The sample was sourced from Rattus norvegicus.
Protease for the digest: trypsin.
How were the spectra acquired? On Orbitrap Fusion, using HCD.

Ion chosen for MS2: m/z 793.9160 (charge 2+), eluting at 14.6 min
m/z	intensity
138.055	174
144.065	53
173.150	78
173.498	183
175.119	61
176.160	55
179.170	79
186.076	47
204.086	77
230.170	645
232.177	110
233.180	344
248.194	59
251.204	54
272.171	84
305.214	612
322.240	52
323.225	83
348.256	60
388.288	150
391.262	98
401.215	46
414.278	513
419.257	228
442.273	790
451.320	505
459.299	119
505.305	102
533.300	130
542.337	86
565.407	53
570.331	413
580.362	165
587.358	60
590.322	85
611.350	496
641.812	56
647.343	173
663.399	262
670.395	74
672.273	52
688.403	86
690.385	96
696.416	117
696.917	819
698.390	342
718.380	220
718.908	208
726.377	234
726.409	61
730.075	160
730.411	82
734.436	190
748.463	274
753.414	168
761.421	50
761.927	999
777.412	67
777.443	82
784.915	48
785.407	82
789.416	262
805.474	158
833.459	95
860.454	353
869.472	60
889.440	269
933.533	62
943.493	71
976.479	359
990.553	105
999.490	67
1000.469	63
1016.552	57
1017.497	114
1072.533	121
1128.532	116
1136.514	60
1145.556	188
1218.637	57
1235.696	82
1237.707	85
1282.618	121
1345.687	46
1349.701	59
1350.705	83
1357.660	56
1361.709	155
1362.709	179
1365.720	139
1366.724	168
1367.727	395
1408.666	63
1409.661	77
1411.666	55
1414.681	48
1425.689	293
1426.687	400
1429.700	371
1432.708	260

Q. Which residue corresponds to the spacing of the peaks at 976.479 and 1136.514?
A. They sit 160.035 apart, and that matches cysteine (C) with carbamidomethylation (residue mass 160.031).

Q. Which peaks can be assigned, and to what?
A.
451.320 → y1+
611.350 → y2+
726.377 → y3+
889.440 → y4+
1017.497 → y5+
1145.556 → y6+
442.273 → b1+
570.331 → b2+
698.390 → b3+
976.479 → b5+
1136.514 → b6+
999.490 → y5-H2O+
1000.469 → y5-NH3+
1128.532 → y6-NH3+
414.278 → a1+
542.337 → a2+
670.395 → a3+
784.915 → parent-H2O++
785.407 → parent-NH3++
305.214 → tag ion

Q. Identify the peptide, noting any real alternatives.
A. [TMTpro]-HQQYDC[Carbamidomethyl]K[TMTpro]
P(correct): 99%
Likely interfering peptide: [TMTpro]-NNGGAAAM[Oxidation]EK[TMTpro] [z=2] - b2+ 533.300, y2+ 580.362, b3+ 590.322, b4+ 647.343, b5+ 718.380, b6+ 789.416, b7+ 860.454, y5+ 869.472